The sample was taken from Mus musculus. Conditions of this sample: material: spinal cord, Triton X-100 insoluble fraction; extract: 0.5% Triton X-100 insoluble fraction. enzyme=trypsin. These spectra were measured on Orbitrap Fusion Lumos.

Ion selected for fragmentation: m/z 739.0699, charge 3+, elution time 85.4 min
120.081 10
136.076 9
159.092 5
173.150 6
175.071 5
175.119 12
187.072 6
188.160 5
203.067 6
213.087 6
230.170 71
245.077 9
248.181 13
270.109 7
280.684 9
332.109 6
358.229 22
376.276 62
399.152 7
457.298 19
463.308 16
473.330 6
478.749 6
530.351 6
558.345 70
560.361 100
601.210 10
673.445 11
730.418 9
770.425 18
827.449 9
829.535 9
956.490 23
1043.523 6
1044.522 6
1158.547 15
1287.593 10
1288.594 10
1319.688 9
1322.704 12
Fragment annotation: 376.276 = y1+ +K[TMT6plex], 463.308 = y2+ +S, 560.361 = y3+ +P, 280.684 = y3++, 673.445 = y4+ +I, 829.535 = y6+ +GV, 358.229 = b1+ +[TMT6plex]-Q, 457.298 = b2+ +V, 558.345 = b3+ +T, 770.425 = b5+ +PD, 827.449 = b6+ +G, 956.490 = b7+ +E, 1043.523 = b8+ +S, 1158.547 = b9+ +D, 1287.593 = b10+ +E, 530.351 = a3+, 175.071 = SD-CO internal, 187.072 = GE internal, 203.067 = SD internal, 213.087 = PD internal, 245.077 = DE internal, 270.109 = PDG internal, 332.109 = ESD internal, 399.152 = PDGE internal, 601.210 = PDGESD internal, 230.170 = intact tag, 1044.522 = b8+ 13C, 1288.594 = b10+ 13C
Candidate peptides:
  [TMT6plex]-QVTPDGESDEVGVIPSK[TMT6plex] | almost certain, 99%
Modified residues: a TMT 6/10/11-plex tag on the N-terminus and a TMT 6/10/11-plex tag on K17
Theoretical neutral mass: 2214.1785 Da
Mass error: +4.2 ppm
Bonds covered: 14 of 16